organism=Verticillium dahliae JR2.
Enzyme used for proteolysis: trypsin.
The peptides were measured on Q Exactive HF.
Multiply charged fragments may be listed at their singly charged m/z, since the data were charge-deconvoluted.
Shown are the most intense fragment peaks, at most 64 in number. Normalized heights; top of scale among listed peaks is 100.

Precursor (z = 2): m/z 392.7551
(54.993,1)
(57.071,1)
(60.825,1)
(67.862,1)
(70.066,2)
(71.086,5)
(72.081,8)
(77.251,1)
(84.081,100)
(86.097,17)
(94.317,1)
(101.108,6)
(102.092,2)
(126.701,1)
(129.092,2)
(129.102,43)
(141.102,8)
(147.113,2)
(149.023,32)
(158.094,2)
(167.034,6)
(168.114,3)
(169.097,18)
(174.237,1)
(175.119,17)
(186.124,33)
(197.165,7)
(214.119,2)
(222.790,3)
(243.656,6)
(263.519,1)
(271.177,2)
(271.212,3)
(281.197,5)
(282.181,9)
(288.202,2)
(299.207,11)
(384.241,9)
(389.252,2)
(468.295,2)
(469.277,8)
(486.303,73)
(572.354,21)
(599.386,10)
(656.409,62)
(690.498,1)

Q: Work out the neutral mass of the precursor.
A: The neutral mass is 783.496 Da, from (m/z − 1.00728) × 2.

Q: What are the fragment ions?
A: y1 (175.119); y2 (288.202); y3 (389.252); y4 (486.303); y4++ (243.656); y5 (599.386); y6 (656.409); b2 (186.124); b3 (299.207); y1-NH3 (158.094); y2-NH3 (271.177); y4-H2O (468.295); y4-NH3 (469.277); b2-H2O (168.114); b2-NH3 (169.097); b3-H2O (281.197); b3-NH3 (282.181); a1 (101.108); a3 (271.212); precursor-NH3++ (384.241); immonium P (70.066); immonium K-NH3 (84.081); immonium L/I (86.097)

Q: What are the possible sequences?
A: KGLPTLR [very high]

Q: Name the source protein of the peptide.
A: Gfo/Idh/MocA-like oxidoreductase N-terminal domain-containing protein (BJF96_g6071, A0A2J8C1F0), residues 377 to 383.

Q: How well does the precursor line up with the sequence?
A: m/z calculated: 392.7556. Resulting error: -1.3 ppm.

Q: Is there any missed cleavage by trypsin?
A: The peptide has 1, after K1.

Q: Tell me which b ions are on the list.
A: b2 and b3.